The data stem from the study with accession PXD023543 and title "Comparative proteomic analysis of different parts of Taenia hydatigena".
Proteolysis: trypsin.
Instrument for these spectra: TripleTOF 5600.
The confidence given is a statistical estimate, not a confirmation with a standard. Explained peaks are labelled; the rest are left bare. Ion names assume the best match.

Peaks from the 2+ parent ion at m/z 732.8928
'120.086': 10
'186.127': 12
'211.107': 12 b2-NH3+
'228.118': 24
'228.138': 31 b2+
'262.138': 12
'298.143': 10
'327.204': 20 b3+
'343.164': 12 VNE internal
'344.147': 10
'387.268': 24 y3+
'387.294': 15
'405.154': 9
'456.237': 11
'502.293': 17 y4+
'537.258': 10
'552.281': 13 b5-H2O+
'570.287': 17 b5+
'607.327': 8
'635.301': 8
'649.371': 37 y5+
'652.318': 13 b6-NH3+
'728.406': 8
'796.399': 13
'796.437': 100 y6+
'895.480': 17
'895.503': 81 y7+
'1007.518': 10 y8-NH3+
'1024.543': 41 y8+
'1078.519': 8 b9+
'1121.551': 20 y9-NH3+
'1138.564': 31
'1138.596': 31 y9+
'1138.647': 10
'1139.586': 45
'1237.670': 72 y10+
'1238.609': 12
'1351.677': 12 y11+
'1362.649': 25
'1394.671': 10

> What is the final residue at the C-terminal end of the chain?
It is arginine (R).

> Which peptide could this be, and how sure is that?
INVNEVFFDLVR, 0.99